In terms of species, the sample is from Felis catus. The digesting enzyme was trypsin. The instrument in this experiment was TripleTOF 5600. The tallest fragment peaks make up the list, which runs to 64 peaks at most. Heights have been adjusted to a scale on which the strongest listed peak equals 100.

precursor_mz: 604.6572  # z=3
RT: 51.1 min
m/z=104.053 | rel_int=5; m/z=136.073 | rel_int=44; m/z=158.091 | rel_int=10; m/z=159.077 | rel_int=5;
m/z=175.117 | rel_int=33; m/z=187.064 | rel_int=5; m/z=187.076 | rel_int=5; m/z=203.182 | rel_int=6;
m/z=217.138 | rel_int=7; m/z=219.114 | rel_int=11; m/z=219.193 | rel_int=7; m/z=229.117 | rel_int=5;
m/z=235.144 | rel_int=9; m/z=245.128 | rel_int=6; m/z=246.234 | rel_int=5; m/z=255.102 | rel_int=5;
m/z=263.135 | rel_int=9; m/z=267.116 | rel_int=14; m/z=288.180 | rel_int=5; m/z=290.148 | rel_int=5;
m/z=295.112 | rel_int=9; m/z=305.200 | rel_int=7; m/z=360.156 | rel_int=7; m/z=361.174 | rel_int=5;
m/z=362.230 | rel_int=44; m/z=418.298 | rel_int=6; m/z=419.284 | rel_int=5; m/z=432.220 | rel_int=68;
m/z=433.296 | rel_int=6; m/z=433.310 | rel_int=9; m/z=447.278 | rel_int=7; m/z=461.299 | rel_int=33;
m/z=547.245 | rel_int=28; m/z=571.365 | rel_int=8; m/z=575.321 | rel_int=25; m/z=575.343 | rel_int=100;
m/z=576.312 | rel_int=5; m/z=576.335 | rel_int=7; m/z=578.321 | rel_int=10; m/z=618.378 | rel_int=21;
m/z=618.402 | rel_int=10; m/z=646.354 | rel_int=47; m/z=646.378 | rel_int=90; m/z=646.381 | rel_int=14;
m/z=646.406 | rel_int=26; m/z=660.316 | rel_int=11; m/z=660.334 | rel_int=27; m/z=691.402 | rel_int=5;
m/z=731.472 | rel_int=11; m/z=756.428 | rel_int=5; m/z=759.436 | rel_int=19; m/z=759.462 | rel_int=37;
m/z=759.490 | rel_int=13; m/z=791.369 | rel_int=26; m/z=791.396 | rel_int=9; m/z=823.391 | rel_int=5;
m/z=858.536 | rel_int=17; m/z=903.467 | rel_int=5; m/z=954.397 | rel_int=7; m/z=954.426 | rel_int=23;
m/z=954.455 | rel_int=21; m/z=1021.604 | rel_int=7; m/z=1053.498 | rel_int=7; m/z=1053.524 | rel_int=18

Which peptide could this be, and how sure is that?
(+304.21)-GVNAIVYMIDAADR
Conf.: firm

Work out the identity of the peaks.
immonium M = 104.053, immonium Y = 136.073, y(1)-NH3 = 158.091, y(1) = 175.117, internal ID = 229.117, internal YM-CO = 267.116, y(2) = 290.148, internal YM = 295.112, internal MID = 360.156, b(1) = 362.230, y(4) = 432.220, a(2) = 433.310, b(2) = 461.299, y(5) = 547.245, b(3) = 575.343, b(4) = 646.381, y(6) = 660.334, a(5) = 731.472, b(5) = 759.462, y(7) = 791.369, b(6) = 858.536, y(8) = 954.426, b(7) = 1021.604, y(9) = 1053.498